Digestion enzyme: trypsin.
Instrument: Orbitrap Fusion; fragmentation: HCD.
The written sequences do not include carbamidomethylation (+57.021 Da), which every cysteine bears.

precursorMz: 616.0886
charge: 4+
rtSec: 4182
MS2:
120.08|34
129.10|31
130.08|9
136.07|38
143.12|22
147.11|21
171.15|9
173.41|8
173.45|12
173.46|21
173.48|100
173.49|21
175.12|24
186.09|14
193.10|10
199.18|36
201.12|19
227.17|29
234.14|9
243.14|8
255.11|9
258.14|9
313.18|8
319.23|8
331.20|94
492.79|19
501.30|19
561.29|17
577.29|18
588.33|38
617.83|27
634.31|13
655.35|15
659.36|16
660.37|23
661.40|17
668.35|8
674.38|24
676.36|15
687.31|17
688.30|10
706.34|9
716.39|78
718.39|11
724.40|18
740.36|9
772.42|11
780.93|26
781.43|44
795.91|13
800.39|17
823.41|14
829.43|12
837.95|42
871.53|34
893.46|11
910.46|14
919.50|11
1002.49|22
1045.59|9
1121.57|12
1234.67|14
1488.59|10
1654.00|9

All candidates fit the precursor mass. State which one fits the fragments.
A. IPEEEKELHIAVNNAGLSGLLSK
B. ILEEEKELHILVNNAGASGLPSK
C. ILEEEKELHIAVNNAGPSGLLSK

ILEEEKELHILVNNAGASGLPSK, choice B.

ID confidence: 99%
Explained peaks:
- 147.11: y1
- 234.14: y2
- 331.20: y3
- 501.30: y5
- 588.33: y6
- 659.36: y7
- 716.39: y8
- 227.17: b2
- 1121.57: b9
- 561.29: b9^2
- 1234.67: b10
- 617.83: b10^2
- 674.38: b11^2
- 780.93: b13^2
- 837.95: b14^2
- 129.10: y1-H2O
- 130.08: y1-NH3
- 313.18: y3-H2O
- 829.43: b14-NH3^2
- 893.46: b16-NH3^2
- 199.18: a2
- 186.09: internal-NA
- 258.14: internal-EK
- 781.43: b13^2 13C